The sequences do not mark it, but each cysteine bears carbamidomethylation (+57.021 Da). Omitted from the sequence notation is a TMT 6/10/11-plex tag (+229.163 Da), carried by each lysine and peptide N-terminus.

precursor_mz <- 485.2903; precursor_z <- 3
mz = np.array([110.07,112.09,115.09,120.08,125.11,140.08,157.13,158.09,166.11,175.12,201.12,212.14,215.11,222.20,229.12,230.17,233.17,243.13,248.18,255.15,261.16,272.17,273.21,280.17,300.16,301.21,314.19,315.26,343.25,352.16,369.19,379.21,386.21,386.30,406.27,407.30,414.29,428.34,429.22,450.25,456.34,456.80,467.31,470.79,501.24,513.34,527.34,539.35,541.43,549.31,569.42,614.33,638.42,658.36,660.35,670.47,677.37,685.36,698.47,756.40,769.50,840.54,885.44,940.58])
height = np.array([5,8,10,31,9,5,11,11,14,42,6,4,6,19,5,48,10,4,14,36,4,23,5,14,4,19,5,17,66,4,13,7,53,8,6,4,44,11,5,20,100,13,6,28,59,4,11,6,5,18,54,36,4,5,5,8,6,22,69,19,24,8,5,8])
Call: LIIEAAIDNPR
Confidence: 0.99
Chemical formula: C62[13C]4H113N16[15N]O19
Monoisotopic mass: 1452.8503 Da
Error: -0.9 ppm
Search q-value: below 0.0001
Protein match: D-alanine--D-alanine ligase (ddl, Q31KL4)
Location: 212-222
Protein's organism: Synechococcus elongatus
What each peak is:
* 456.34 = b2
* 698.47 = b4
* 343.25 = b1
* 501.24 = y4
* 569.42 = b3
* 386.21 = y3
* 230.17 = cleaved tag
* 175.12 = y1
* 255.15 = y2-NH3
* 614.33 = y5
* 769.50 = b5
* 272.17 = y2
* 685.36 = y6
* 756.40 = y7
* 315.26 = a1
* 369.19 = y3-NH3
* 158.09 = y1-NH3
* 428.34 = a2
* 670.47 = a4
* 112.09 = imm(R-NH3)
* 840.54 = b6
* 201.12 = int. ID-CO
* 885.44 = y8
* 541.43 = a3
* 229.12 = int. ID
* 243.13 = int. IE
* 300.16 = int. AID

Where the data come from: The sample under study is from Synechococcus elongatus PCC 7942 = FACHB-805. Acetone precipitation, TFE-assisted reduction/alkylation, trypsin/LysC digestion, C18 StageTip cleanup, TMT labelling and pooling; nanoLC C18 125-min gradient on Q Exactive HF-X, top-15 HCD DDA. Experimental condition: strain: PCC 7942; method: TMT labelling, nanoLC-MS/MS Q Exactive HF-X, HCD DDA; mixed conditions: uninduced, 2 h induced, 4 h induced degron system (3 replicates each). Protein cleavage by trypsin.